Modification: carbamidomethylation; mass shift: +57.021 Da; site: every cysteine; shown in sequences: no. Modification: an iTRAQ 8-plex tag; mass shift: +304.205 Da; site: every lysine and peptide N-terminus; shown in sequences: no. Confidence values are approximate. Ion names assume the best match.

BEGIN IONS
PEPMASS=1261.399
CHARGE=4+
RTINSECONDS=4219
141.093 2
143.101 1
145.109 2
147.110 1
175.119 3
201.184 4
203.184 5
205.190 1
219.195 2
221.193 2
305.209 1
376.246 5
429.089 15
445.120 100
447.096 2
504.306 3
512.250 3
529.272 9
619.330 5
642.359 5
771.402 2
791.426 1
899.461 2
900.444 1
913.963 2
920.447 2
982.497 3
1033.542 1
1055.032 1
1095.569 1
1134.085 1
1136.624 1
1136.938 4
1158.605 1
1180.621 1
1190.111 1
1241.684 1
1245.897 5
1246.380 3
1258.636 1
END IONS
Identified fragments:
  175.12 y1
  305.21 whole tag
  376.25 b1
  504.31 b2
  512.25 y4-NH3
  529.27 y4
  619.33 b3
  642.36 y5
  771.40 y6
  791.43 b5
  899.46 y7
  913.96 b13 2+
  920.45 b6
  982.50 y8-CH4SO
  1033.54 b7
  1095.57 y9-CH4SO
  1180.62 b8
  1190.11 b19 2+
  1258.64 y10-CH4SO
Candidate: AQDTAELFFEDVRLPASALLGEENKGFYYLM(ox)QELPQER
Match confidence: 90%
Molecular formula: C213[13C]14H349N55[15N]2O70S | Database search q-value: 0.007 | Residues the ladder does not order: T4-A5, F9-R13, L14-L19, L20-M31, P35-E37

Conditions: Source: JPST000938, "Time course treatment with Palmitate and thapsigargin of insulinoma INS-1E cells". The sample is from Rattus rattus. Sample conditions: material: INS-1E insulinoma cells; strain: INS-1E. Digestion protease: trypsin. The instrument was LTQ Orbitrap Velos, and the fragmentation method was HCD.